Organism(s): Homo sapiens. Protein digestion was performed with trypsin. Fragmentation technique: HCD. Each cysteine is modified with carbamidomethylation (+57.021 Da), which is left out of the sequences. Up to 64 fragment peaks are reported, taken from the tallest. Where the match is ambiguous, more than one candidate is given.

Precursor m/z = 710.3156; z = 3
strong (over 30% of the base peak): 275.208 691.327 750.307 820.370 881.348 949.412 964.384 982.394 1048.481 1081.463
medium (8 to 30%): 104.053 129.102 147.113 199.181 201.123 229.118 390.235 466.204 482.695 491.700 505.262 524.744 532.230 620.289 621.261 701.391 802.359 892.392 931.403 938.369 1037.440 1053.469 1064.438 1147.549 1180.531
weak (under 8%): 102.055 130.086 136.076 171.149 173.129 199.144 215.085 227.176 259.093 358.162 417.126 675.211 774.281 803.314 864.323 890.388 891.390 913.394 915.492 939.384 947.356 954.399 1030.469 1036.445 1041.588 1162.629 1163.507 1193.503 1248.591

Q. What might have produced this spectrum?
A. [Carbamyl]-YREEEMTVVEEADDDKK (confident)

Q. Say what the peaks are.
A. {"E immonium": 102.055, "M immonium": 104.053, "y1-H2O": 129.102, "y1-NH3": 130.086, "Y immonium": 136.076, "y1": 147.113, "int. VV-CO": 171.149, "int. TV-CO": 173.129, "int. VV": 199.144, "int. TV": 201.123, "int. VE": 229.118, "int. EE": 259.093, "y2": 275.208, "int. VEE": 358.162, "y3": 390.235, "int. ADDD": 417.126, "y8-H2O^2": 466.204, "b7-H2O^2": 482.695, "b7^2": 491.700, "y4": 505.262, "y9^2": 524.744, "b8-H2O^2": 532.230, "y5": 620.289, "b4": 621.261, "y6": 691.327, "b5": 750.307, "y7-H2O": 802.359, "y7": 820.370, "b6-NH3": 864.323, "b6": 881.348, "y8-H2O": 931.403, "y8": 949.412, "a7": 954.399, "b7-H2O": 964.384, "b7": 982.394, "y9-H2O": 1030.469, "y9": 1048.481, "a8": 1053.469, "b8-NH3": 1064.438, "b8": 1081.463, "y10": 1147.549, "b9-NH3": 1163.507, "b9": 1180.531, "y11": 1248.591}

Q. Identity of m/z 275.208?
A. At m/z 275.208: y2, corresponding to the last 2 residues (KK), charge 1+.

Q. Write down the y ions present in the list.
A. y1, y2, y3, y4, y5, y6, y7, y8, y9, y10 and y11.

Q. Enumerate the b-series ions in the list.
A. b4, b5, b6, b7, b8 and b9.